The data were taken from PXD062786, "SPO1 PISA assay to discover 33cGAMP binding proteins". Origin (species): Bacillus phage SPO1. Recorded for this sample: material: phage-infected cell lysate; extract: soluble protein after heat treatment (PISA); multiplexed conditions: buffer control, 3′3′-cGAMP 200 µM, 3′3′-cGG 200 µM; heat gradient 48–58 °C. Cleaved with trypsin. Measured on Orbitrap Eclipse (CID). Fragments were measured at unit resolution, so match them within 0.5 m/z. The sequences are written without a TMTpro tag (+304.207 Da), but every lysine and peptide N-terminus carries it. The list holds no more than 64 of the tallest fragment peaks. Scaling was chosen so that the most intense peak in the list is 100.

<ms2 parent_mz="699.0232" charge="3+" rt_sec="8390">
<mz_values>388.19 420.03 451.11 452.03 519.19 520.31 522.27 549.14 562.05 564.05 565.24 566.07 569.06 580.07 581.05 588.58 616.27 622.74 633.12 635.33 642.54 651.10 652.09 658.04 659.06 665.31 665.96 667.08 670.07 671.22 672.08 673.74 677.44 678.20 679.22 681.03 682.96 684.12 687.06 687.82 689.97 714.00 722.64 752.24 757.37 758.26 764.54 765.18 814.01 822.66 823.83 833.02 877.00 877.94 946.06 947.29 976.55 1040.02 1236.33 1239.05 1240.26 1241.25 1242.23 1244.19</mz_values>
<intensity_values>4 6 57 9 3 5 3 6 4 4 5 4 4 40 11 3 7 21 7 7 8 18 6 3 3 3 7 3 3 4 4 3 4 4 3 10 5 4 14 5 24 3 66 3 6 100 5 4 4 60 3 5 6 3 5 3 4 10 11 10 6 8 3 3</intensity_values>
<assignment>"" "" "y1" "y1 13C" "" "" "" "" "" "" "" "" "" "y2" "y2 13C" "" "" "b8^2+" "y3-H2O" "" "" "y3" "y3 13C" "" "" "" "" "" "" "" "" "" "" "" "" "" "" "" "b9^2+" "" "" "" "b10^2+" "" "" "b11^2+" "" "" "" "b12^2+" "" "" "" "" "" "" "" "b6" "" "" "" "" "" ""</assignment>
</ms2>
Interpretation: EWADAYGFEAAEK [very strong]
Modifications: only the fixed ones
Molecular formula: C84[13C]14H141N17[15N]4O29
Precursor error: -3.7 ppm
Bond coverage: 6 of 12
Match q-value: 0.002
Precursor neutral mass: 2094.048 Da
Order not fixed by the main ion series: E1-Y6, G7-F8